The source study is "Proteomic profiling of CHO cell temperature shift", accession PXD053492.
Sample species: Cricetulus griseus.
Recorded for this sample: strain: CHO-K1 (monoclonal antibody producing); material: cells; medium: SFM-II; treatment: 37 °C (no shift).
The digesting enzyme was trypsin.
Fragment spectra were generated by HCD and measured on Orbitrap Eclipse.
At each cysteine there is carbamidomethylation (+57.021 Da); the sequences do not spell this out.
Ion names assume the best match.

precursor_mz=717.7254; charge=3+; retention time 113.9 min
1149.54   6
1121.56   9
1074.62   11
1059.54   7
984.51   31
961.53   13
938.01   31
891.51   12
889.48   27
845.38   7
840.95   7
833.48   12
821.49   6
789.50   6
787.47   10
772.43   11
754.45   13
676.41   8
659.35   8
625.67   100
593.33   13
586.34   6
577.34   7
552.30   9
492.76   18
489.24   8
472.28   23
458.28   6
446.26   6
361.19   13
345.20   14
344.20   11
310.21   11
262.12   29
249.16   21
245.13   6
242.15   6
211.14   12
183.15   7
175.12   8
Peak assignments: 175.12 is y1 | 245.13 is y5^2 | 249.16 is a2 | 489.24 is y5 | 492.76 is y10^2 | 593.33 is y17^3 | 625.67 is y18^3 | 659.35 is y7 | 772.43 is y8 | 840.95 is y16^2 | 889.48 is y17^2 | 938.01 is y18^2 | 984.51 is y10 | 1121.56 is y11
Call: LYPPSVLFLHPDLGLGGAER (confidence 90%)
Explained intensity: 52%
Bonds covered: 9 of 19
Source protein: Alpha-1,3/1,6-mannosyltransferase ALG2 (Alg2, A0A3L7I4P5)
Measured neutral mass: 2150.154 Da
Order not shown by the fragments: L1-Y2, S5-L9, P11-D12, G14-L15, G16-E19
Likely also present: FNVLQYVVPEVK, 2+, precursor 717.90. Ions: 262.12 is b2 | 361.19 is b3 | 472.28 is y4 | 833.48 is y7 | 961.53 is y8 | 1074.62 is y9